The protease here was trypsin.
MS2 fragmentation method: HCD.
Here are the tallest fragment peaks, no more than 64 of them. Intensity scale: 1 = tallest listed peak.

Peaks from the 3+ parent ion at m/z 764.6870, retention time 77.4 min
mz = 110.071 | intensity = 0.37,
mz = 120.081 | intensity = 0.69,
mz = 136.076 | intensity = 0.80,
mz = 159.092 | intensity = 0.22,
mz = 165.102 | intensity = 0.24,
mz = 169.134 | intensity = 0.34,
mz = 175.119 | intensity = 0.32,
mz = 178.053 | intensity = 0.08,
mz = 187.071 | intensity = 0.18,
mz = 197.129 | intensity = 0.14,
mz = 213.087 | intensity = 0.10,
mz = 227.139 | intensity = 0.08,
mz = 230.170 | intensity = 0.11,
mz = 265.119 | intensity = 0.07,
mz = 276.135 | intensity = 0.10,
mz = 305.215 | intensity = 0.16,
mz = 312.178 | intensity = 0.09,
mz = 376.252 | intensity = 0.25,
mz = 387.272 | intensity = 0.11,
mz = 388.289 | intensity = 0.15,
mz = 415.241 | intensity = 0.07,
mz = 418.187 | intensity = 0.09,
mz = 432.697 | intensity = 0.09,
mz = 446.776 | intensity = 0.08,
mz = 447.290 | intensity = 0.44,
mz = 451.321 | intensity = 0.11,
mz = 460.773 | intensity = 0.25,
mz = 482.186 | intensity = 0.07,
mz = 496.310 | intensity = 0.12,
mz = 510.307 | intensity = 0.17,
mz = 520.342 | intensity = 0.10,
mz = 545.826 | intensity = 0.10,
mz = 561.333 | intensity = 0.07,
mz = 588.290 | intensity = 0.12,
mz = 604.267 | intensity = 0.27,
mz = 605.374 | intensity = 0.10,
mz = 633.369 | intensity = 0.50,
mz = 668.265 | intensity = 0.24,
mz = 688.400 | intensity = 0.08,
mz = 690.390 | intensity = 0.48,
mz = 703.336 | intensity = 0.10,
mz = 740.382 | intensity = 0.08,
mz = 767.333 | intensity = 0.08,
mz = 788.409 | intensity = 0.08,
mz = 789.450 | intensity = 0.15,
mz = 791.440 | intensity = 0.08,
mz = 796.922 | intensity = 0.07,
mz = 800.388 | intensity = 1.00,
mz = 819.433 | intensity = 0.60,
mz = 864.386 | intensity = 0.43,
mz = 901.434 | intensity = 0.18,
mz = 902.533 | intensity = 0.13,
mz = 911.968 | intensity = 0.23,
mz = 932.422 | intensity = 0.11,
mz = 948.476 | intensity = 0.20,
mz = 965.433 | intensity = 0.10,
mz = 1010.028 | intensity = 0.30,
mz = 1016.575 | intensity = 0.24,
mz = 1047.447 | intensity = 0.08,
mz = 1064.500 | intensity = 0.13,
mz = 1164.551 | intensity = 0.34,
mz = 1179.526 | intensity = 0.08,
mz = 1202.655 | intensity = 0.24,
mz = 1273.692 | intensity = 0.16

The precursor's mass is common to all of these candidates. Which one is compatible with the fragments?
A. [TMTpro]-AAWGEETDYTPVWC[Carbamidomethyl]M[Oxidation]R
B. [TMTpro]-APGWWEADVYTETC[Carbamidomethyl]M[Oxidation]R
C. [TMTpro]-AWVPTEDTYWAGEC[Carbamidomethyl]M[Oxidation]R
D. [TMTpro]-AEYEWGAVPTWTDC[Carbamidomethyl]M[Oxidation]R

Answer A: [TMTpro]-AAWGEETDYTPVWC[Carbamidomethyl]M[Oxidation]R. b and y ions matched: 14 for A, 3 for B, 3 for C and 3 for D.

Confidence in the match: high
Ion assignments:
mz,ion
175.119,y1 +R
482.186,y3 +C[Carbamidomethyl]M[Oxidation]
668.265,y4 +W
767.333,y5 +V
864.386,y6 +P
432.697,y6 2+
965.433,y7 +T
376.252,b1 +[TMTpro]-A
447.290,b2 +A
633.369,b3 +W
690.390,b4 +G
819.433,b5 +E
948.476,b6 +E
1164.551,b8 +TD
418.187,y3-CH4SO
604.267,y4-CH4SO
703.336,y5-CH4SO
800.388,y6-CH4SO
901.434,y7-CH4SO
1064.500,y8-CH4SO
1179.526,y9-CH4SO
605.374,a3
791.440,a5
136.076,immonium Y
159.092,immonium W
305.215,whole tag